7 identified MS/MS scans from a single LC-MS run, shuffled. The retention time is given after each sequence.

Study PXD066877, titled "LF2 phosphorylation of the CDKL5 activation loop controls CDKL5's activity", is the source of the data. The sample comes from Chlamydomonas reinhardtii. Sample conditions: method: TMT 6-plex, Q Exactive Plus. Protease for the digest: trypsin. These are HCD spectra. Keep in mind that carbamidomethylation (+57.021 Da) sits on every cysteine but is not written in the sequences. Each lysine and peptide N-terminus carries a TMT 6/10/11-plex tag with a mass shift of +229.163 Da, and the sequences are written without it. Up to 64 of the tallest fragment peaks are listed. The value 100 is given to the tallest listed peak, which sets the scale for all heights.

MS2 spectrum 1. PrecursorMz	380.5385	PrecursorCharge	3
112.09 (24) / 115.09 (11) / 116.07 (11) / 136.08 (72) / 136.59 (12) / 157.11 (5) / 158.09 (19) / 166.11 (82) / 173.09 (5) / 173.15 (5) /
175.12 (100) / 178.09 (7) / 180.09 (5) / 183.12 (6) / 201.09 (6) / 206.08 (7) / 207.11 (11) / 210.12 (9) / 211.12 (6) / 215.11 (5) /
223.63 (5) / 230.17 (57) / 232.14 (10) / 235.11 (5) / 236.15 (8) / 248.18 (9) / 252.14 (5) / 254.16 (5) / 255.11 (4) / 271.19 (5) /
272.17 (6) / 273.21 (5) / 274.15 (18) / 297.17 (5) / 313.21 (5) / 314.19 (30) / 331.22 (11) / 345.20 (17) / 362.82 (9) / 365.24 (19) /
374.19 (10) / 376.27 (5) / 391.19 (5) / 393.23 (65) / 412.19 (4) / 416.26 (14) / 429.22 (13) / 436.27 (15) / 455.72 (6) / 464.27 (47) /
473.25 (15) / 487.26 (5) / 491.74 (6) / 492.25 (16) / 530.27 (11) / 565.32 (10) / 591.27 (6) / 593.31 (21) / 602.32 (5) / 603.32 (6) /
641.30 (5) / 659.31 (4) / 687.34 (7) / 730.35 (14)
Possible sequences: {"YAETDRR": "very strong"}
Assigned peaks: {"175.12": "y1 +R", "331.22": "y2 +R", "166.11": "y2^2+", "223.63": "y3^2+ +D", "274.15": "y4^2+ +T", "374.19": "y6^2+ +AE", "393.23": "b1 +Y", "464.27": "b2 +A", "593.31": "b3 +E", "157.11": "y1-18", "158.09": "y1-17", "313.21": "y2-18", "314.19": "y2-17", "429.22": "y3-17", "215.11": "y3-17^2+", "530.27": "y4-17", "659.31": "y5-17", "730.35": "y6-17", "365.24": "a1", "436.27": "a2", "565.32": "a3", "173.09": "internal AE-28", "201.09": "internal AE", "112.09": "Imm-R-17", "136.08": "Imm-Y", "230.17": "intact tag"}
tR = 84.9 min

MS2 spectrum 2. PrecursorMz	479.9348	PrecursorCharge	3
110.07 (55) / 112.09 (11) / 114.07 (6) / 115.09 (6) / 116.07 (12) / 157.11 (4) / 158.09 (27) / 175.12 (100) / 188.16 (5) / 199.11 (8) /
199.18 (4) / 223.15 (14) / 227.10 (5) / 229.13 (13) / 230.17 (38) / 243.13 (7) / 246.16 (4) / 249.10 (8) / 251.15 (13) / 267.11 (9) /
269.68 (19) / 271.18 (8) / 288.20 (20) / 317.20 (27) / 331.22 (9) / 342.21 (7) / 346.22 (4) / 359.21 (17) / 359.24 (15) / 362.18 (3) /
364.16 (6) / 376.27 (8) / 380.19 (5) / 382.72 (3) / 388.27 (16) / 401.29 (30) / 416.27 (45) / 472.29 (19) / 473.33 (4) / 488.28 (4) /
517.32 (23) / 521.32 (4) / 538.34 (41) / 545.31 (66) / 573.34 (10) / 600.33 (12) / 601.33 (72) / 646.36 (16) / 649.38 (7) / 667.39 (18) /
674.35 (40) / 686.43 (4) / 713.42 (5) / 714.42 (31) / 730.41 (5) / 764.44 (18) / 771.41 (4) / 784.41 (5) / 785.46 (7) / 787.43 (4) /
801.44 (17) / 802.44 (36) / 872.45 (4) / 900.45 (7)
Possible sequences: {"SVEEPEHILR": "very strong"}
Assigned peaks: {"175.12": "y1 +R", "288.20": "y2 +L", "401.29": "y3 +I", "538.34": "y4 +H", "269.68": "y4^2+", "667.39": "y5 +E", "764.44": "y6 +P", "382.72": "y6^2+", "317.20": "b1 +S", "416.27": "b2 +V", "545.31": "b3 +E", "674.35": "b4 +E", "771.41": "b5 +P", "900.45": "b6 +E", "157.11": "y1-18", "158.09": "y1-17", "271.18": "y2-17", "521.32": "y4-17", "649.38": "y5-18", "388.27": "a2", "517.32": "a3", "646.36": "a4", "872.45": "a6", "199.11": "internal EP-28", "223.15": "internal HI-28", "227.10": "internal EP", "249.10": "internal EH-18", "251.15": "internal HI", "267.11": "internal EH", "362.18": "internal EHI-18", "364.16": "internal PEH", "380.19": "internal EHI", "110.07": "Imm-H", "112.09": "Imm-R-17", "230.17": "intact tag"}
tR = 193.5 min

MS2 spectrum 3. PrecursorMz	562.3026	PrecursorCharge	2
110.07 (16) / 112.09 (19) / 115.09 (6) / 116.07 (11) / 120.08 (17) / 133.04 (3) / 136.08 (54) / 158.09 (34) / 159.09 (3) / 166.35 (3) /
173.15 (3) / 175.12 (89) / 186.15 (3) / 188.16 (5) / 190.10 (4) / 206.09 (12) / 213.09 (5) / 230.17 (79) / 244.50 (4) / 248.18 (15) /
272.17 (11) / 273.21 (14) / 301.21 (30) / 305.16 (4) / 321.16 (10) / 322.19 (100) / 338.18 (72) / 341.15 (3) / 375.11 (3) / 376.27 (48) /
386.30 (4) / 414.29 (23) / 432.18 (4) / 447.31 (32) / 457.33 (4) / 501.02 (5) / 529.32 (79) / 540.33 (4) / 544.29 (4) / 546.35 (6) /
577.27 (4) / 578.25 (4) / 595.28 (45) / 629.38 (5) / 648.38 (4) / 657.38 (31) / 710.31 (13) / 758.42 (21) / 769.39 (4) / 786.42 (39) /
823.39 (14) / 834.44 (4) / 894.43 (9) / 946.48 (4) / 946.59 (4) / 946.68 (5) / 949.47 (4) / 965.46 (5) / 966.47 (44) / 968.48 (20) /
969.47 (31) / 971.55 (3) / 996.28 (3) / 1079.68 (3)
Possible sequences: {"ALDQEYR": "very strong"}
Assigned peaks: {"175.12": "y1 +R", "338.18": "y2 +Y", "595.28": "y4 +QE", "710.31": "y5 +D", "823.39": "y6 +L", "301.21": "b1 +A", "414.29": "b2 +L", "529.32": "b3 +D", "657.38": "b4 +Q", "786.42": "b5 +E", "158.09": "y1-17", "321.16": "y2-17", "577.27": "y4-18", "578.25": "y4-17", "769.39": "b5-17", "273.21": "a1", "386.30": "a2", "629.38": "a4", "758.42": "a5", "112.09": "Imm-R-17", "136.08": "Imm-Y", "230.17": "intact tag"}
tR = 164.2 min

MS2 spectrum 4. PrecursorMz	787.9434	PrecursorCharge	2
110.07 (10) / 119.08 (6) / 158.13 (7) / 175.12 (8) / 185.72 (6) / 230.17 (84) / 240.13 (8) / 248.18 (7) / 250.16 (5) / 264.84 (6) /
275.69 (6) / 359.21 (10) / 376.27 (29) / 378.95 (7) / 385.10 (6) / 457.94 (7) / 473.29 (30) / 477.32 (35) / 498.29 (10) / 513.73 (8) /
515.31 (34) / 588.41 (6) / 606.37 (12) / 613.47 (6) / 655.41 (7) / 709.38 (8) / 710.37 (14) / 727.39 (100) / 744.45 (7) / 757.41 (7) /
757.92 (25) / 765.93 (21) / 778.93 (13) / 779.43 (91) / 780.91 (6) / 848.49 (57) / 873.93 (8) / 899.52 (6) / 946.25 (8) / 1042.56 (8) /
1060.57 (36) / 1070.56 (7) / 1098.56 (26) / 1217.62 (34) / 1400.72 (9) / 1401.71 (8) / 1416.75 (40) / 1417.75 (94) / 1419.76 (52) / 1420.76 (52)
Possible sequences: {"ERPDLEETK": "very strong"}
Assigned peaks: {"376.27": "y1 +K", "477.32": "y2 +T", "606.37": "y3 +E", "848.49": "y5 +LE", "1060.57": "y7 +PD", "359.21": "b1 +E", "515.31": "b2 +R", "727.39": "b4 +PD", "1098.56": "b7 +LEE", "1042.56": "y7-18", "498.29": "b2-17", "709.38": "b4-18", "710.37": "b4-17", "1070.56": "a7", "778.93": "parent-18^2+", "779.43": "parent-17^2+", "230.17": "intact tag"}
tR = 168.3 min

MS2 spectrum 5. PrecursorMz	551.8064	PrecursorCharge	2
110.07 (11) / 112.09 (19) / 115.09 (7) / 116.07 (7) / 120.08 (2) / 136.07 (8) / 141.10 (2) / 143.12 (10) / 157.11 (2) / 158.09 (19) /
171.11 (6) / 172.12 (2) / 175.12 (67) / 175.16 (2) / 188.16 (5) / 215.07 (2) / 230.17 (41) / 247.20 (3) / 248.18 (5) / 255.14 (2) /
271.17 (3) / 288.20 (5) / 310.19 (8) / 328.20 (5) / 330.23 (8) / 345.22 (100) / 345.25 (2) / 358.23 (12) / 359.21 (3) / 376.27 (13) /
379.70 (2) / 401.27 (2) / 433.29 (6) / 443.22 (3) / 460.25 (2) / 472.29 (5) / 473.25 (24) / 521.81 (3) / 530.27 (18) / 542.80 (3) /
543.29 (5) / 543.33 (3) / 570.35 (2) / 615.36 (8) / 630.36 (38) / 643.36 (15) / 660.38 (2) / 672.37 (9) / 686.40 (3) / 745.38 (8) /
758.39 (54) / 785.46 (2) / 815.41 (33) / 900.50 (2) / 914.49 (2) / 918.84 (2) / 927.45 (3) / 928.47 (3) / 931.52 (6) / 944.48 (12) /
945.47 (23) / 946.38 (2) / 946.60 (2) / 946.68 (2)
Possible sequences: {"QDGLDGLR": "very strong"}
Assigned peaks: {"175.12": "y1 +R", "288.20": "y2 +L", "345.22": "y3 +G", "460.25": "y4 +D", "630.36": "y6 +GL", "745.38": "y7 +D", "358.23": "b1 +Q", "473.25": "b2 +D", "530.27": "b3 +G", "643.36": "b4 +L", "758.39": "b5 +D", "815.41": "b6 +G", "157.11": "y1-18", "158.09": "y1-17", "271.17": "y2-17", "328.20": "y3-17", "443.22": "y4-17", "330.23": "a1", "615.36": "a4", "542.80": "parent-18^2+", "543.29": "parent-17^2+", "143.12": "internal GL-28", "171.11": "internal GL", "112.09": "Imm-R-17", "230.17": "intact tag"}
tR = 188.8 min

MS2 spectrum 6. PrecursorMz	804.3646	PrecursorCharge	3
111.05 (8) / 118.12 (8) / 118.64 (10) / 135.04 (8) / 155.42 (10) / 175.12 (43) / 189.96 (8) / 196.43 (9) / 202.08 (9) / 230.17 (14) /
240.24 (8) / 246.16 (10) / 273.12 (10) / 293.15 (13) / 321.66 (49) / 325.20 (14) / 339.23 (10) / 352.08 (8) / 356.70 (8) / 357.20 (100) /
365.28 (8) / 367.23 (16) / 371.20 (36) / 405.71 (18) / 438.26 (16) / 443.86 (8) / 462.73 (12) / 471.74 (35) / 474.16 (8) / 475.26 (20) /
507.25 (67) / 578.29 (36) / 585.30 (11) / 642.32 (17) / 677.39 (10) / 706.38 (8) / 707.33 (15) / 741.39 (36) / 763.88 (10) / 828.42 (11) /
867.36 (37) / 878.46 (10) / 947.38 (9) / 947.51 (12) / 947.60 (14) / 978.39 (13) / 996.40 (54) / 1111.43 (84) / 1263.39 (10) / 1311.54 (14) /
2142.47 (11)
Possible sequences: {"HAM(+15.99)GVSNASSIDECEASSSAR": "very strong"}
Assigned peaks: {"175.12": "y1 +R", "246.16": "y2 +A", "507.25": "y5 +SSS", "578.29": "y6 +A", "707.33": "y7 +E", "867.36": "y8 +C", "996.40": "y9 +E", "1111.43": "y10 +D", "1311.54": "y12 +SI", "367.23": "b1 +H", "438.26": "b2 +A", "585.30": "b3 +M(+15.99)", "293.15": "b3^2+", "642.32": "b4 +G", "321.66": "b4^2+", "741.39": "b5 +V", "371.20": "b5^2+", "828.42": "b6 +S", "471.74": "b7^2+ +N", "978.39": "y9-18", "677.39": "b5-64", "405.71": "b6-18^2+", "878.46": "b7-64", "462.73": "b7-18^2+", "339.23": "a1", "202.08": "internal SN", "273.12": "internal SNA", "230.17": "intact tag"}
tR = 150.7 min

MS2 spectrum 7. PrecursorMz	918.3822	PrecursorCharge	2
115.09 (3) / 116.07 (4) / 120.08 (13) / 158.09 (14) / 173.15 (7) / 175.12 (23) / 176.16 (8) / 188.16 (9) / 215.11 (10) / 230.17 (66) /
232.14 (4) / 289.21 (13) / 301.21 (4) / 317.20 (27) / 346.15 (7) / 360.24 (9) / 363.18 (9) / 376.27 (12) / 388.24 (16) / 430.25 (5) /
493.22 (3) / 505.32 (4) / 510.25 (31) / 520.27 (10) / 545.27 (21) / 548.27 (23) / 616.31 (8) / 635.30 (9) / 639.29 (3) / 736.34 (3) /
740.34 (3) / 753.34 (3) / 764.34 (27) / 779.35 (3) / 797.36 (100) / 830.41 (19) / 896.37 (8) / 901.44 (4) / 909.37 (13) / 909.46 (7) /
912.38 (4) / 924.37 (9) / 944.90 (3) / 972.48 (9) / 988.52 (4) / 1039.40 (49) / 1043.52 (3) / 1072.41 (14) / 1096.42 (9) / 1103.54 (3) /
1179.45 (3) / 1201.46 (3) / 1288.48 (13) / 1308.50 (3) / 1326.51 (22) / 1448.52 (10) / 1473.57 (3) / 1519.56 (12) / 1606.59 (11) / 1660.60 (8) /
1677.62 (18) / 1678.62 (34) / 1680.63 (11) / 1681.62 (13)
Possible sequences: {"SACSECDGTEFMGR": "very strong"}
Assigned peaks: {"175.12": "y1 +R", "232.14": "y2 +G", "363.18": "y3 +M", "510.25": "y4 +F", "639.29": "y5 +E", "740.34": "y6 +T", "797.36": "y7 +G", "912.38": "y8 +D", "1072.41": "y9 +C", "1201.46": "y10 +E", "1288.48": "y11 +S", "1448.52": "y12 +C", "1519.56": "y13 +A", "317.20": "b1 +S", "388.24": "b2 +A", "548.27": "b3 +C", "635.30": "b4 +S", "764.34": "b5 +E", "924.37": "b6 +C", "1039.40": "b7 +D", "1096.42": "b8 +G", "1326.51": "b10 +TE", "1473.57": "b11 +F", "158.09": "y1-17", "215.11": "y2-17", "346.15": "y3-17", "493.22": "y4-17", "779.35": "y7-18", "1179.45": "b9-18", "1308.50": "b10-18", "289.21": "a1", "360.24": "a2", "520.27": "a3", "736.34": "a5", "896.37": "a6", "909.37": "parent-18^2+", "120.08": "Imm-F", "230.17": "intact tag"}
tR = 203.3 min